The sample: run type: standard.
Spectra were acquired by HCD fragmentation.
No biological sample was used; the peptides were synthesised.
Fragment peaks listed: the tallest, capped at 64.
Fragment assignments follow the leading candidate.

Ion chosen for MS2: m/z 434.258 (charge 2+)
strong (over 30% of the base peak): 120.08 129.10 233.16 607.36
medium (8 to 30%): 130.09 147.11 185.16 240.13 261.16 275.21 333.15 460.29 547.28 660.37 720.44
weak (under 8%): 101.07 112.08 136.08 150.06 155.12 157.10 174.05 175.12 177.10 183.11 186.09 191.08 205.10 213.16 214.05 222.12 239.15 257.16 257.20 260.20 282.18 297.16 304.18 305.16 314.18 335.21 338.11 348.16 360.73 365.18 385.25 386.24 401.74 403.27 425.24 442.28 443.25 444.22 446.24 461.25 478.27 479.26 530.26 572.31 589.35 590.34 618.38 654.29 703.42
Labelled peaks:
147.11	y1 +K
275.21	y2 +K
403.27	y3 +Q
460.29	y4 +G
607.36	y5 +F
304.18	y5++
720.44	y6 +L
360.73	y6++
261.16	b2 +FL
129.10	y1-H2O
130.09	y1-NH3
257.20	y2-H2O
385.25	y3-H2O
386.24	y3-NH3
442.28	y4-H2O
703.42	y6-NH3
233.16	a2
177.10	int(FG-CO)
186.09	int(GQ)
205.10	int(FG)
257.16	int(QK)
314.18	int(GQK)
333.15	int(FGQ)
446.24	int(LFGQ)
101.07	Q immonium
120.08	F immonium
Assignment: FLFGQKK
Posterior probability: 0.99
Modified residues: none
Calculated monoisotopic mass: 866.5014 Da
Share of listed intensity explained: 78%
Bond coverage: 6 of 6
Observed mass: 866.501 Da
Order not shown by the fragments: none